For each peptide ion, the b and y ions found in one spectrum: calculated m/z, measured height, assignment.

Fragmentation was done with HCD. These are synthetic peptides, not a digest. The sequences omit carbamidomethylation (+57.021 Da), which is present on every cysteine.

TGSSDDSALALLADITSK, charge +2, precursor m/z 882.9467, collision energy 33
147.113 | 60 <y(1)+>; 159.076 | 127 <b(2)+>; 234.145 | 158 <y(2)+>; 246.108 | 94 <b(3)+>; 333.140 | 42 <b(4)+>; 335.193 | 384 <y(3)+>; 448.167 | 128 <b(5)+>; 448.277 | 310 <y(4)+>;
563.194 | 145 <b(6)+>; 563.304 | 320 <y(5)+>; 634.341 | 560 <y(6)+>; 650.226 | 49 <b(7)+>; 721.263 | 100 <b(8)+>; 747.425 | 598 <y(7)+>; 834.348 | 77 <b(9)+>; 860.509 | 590 <y(8)+>;
905.385 | 81 <b(10)+>; 931.546 | 999 <y(9)+>; 1018.469 | 75 <b(11)+>; 1044.630 | 611 <y(10)+>; 1115.667 | 281 <y(11)+>; 1202.699 | 247 <y(12)+>; 1317.726 | 172 <y(13)+>; 1432.753 | 113 <y(14)+>;
1519.785 | 66 <y(15)+>

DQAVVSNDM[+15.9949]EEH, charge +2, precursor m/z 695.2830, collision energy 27
156.077 | 30 <y(1)+>; 244.093 | 640 <b(2)+>; 285.119 | 20 <y(2)+>; 315.130 | 999 <b(3)+>; 414.198 | 403 <b(4)+>; 439.153 | 10 <y(7)++>; 488.687 | 32 <y(8)++>; 513.267 | 74 <b(5)+>;
538.222 | 18 <y(9)++>; 561.197 | 46 <y(4)+>; 573.740 | 19 <y(10)++>; 600.299 | 15 <b(6)+>; 676.224 | 56 <y(5)+>; 790.267 | 100 <y(6)+>; 877.299 | 574 <y(7)+>; 976.368 | 793 <y(8)+>;
1075.436 | 265 <y(9)+>; 1146.473 | 250 <y(10)+>

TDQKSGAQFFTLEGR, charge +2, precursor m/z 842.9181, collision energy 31
175.119 | 46 <y(1)+>; 217.082 | 102 <b(2)+>; 232.140 | 203 <y(2)+>; 345.140 | 184 <b(3)+>; 361.183 | 103 <y(3)+>; 473.235 | 63 <b(4)+>; 474.267 | 81 <y(4)+>; 560.267 | 145 <b(5)+>;
575.315 | 154 <y(5)+>; 617.289 | 37 <b(6)+>; 670.852 | 330 <y(12)++>; 688.326 | 62 <b(7)+>; 722.383 | 189 <y(6)+>; 734.881 | 367 <y(13)++>; 792.394 | 61 <y(14)++>; 816.385 | 39 <b(8)+>;
869.452 | 255 <y(7)+>; 963.453 | 25 <b(9)+>; 997.510 | 248 <y(8)+>; 1068.547 | 140 <y(9)+>; 1110.521 | 26 <b(10)+>; 1125.569 | 530 <y(10)+>; 1212.601 | 999 <y(11)+>; 1324.653 | 14 <b(12)+>;
1340.696 | 143 <y(12)+>; 1453.696 | 27 <b(13)+>

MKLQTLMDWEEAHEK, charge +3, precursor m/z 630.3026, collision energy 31
147.113 | 160 <y(1)+>; 207.111 | 20 <y(3)++>; 260.143 | 421 <b(2)+>; 276.155 | 211 <y(2)+>; 301.670 | 33 <b(5)++>; 307.151 | 31 <y(5)++>; 358.212 | 43 <b(6)++>; 371.672 | 38 <y(6)++>;
373.227 | 238 <b(3)+>; 413.214 | 424 <y(3)+>; 464.712 | 278 <y(7)++>; 484.251 | 543 <y(4)+>; 501.285 | 106 <b(4)+>; 522.225 | 145 <y(8)++>; 574.286 | 26 <b(9)++>; 587.745 | 162 <y(9)++>;
602.333 | 257 <b(5)+>; 613.294 | 861 <y(5)+>; 644.287 | 55 <y(10)++>; 694.811 | 121 <y(11)++>; 715.417 | 365 <b(6)+>; 742.337 | 999 <y(6)+>; 758.840 | 85 <y(12)++>; 807.376 | 75 <b(13)++>;
815.383 | 216 <y(13)++>; 846.458 | 94 <b(7)+>; 871.897 | 28 <b(14)++>; 879.430 | 151 <y(14)++>; 928.416 | 538 <y(7)+>; 961.485 | 475 <b(8)+>; 1043.443 | 695 <y(8)+>; 1147.564 | 108 <b(9)+>;
1174.483 | 355 <y(9)+>; 1276.606 | 17 <b(10)+>; 1287.567 | 80 <y(10)+>; 1388.615 | 175 <y(11)+>; 1405.649 | 11 <b(11)+>; 1476.686 | 16 <b(12)+>

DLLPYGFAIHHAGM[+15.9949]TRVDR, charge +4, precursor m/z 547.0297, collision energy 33
175.119 | 573 <y(1)+>; 229.118 | 999 <b(2)+>; 342.202 | 110 <b(3)+>; 353.510 | 54 <y(9)+++>; 399.196 | 46 <y(10)+++>; 425.714 | 39 <y(7)++>; 461.232 | 119 <y(8)++>; 509.593 | 29 <y(13)+++>;
528.600 | 402 <y(14)+++>; 529.762 | 369 <y(9)++>; 582.955 | 471 <y(15)+++>; 598.291 | 400 <y(10)++>; 615.306 | 590 <y(16)+++>; 654.833 | 138 <y(11)++>; 690.352 | 275 <y(12)++>; 763.886 | 106 <y(13)++>;
792.397 | 675 <y(14)++>; 793.398 | 322 <y(6)+>; 873.928 | 277 <y(15)++>